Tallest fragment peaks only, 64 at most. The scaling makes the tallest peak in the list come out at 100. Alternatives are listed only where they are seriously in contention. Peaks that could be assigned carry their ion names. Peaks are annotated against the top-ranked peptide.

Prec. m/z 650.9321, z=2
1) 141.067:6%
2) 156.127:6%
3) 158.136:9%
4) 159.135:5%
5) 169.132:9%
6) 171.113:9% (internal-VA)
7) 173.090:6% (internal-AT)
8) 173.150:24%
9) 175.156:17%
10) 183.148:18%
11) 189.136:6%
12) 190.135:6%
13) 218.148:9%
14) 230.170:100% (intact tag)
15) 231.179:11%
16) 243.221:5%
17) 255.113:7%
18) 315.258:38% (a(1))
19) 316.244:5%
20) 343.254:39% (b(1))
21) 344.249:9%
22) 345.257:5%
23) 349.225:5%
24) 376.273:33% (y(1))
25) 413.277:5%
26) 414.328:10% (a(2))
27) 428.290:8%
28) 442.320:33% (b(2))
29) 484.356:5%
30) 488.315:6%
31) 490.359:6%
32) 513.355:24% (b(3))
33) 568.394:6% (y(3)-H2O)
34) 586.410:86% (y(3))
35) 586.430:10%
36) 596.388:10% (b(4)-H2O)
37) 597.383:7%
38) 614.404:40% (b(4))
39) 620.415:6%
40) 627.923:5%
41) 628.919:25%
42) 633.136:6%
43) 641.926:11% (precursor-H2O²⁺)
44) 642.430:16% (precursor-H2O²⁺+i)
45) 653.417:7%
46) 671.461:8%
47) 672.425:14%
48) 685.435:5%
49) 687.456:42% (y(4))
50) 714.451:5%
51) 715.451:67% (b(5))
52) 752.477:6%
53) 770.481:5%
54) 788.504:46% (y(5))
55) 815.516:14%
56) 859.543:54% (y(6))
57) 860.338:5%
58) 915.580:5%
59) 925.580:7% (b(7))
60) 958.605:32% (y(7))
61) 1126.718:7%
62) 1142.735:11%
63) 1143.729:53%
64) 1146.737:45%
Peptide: (tmt)-LVATTPLK(tmt)
Confidence: almost certain
Chemical formula: C55[13C]8H111N11[15N]2O15; Calculated mass: 1299.8532 Da; Mass error: -2.7 ppm; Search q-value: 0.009; Protein: Uncharacterized protein (HaLaN_08124, A0A699YQJ5); Residues: 3-10; Measured neutral mass: 1299.850 Da

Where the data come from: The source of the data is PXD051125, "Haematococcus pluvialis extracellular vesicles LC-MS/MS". Experimental condition: organism: Haematococcus pluvialis; material: extracellular vesicles from culture medium; treatment: high light (350 µmol/m2/s) and sodium acetate (45 mM) stress; extract: exosome protein extraction kit, tryptic peptides; method: TMT labelling, HPLC fractionation, LC-MS/MS. Proteins were proteolysed with trypsin.